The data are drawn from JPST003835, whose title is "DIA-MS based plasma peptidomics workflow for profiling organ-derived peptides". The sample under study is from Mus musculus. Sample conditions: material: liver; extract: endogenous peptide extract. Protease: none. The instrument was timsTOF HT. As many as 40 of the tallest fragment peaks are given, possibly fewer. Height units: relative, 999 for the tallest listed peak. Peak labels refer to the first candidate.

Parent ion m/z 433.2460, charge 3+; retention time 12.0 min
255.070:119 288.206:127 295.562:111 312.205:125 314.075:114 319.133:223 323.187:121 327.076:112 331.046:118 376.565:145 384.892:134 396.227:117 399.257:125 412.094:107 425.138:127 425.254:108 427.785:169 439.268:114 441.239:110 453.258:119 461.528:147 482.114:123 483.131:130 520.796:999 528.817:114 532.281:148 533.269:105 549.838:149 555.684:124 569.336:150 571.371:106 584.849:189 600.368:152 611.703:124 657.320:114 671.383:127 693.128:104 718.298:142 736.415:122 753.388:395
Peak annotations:
ion	m/z
y(2)	288.206
y(4)	532.281
y(5)^2	323.187
y(9)^2	520.796
y(10)^2	584.849
Possible sequences:
1) EKARPALEDLR, probability 99%
Molecular formula: C55H96N18O18; Precursor mass error: +0.9 ppm; Explained intensity: 25%; Observed mass: 1296.716 Da